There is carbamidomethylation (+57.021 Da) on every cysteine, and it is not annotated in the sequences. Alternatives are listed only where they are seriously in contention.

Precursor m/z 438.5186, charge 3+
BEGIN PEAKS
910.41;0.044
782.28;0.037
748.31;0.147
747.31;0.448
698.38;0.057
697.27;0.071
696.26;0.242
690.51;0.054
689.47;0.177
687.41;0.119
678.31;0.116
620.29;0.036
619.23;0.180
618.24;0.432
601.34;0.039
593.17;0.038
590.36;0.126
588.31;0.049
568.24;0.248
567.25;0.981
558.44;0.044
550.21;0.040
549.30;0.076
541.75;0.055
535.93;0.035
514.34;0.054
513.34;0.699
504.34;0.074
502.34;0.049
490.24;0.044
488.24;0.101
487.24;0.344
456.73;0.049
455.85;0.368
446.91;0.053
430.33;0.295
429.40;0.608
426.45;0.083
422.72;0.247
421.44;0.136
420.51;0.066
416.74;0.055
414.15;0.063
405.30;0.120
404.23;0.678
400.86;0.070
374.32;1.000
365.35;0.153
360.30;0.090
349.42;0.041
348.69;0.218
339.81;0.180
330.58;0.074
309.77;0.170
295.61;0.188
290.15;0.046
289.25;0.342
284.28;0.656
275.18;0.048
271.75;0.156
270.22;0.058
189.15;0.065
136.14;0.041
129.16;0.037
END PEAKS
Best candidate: KDGDAMEYDGGR - 99%
Formula: C52H80N16O22S; Theoretical neutral mass: 1312.5354 Da; Mass error: -1.1 ppm; Intensity explained: 70%; Backbone bonds with an ion: 8 of 11; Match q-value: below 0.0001; Order not fixed by the main ion series: G3-A5, G11-R12
Identified fragments:
136.14: immonium Y
284.28: y5^2
289.25: y3
309.77: b6^2
339.81: y6-H2O^2
348.69: y6^2
365.35: b7-H2O^2
374.32: b7^2
404.23: y4
405.30: y4 M+1
414.15: y7^2
455.85: b8^2
487.24: b5
488.24: b5 M+1
513.34: b9^2
535.93: y10^2
541.75: b10^2
549.30: y5-H2O
567.25: y5
568.24: y5 M+1
593.17: y11^2
618.24: b6
619.23: b6 M+1
678.31: y6-H2O
696.26: y6
697.27: y6 M+1
747.31: b7
748.31: b7 M+1
910.41: b8

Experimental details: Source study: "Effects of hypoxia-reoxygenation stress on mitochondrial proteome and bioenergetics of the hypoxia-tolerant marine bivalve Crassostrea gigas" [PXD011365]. The sample under study is from Magallana gigas. Conditions of this sample: material: gill mitochondria; extract: phosphoprotein-enriched mitochondrial proteins. The proteins had been digested by trypsin. MS2 resolution: low (0.5 m/z tolerance).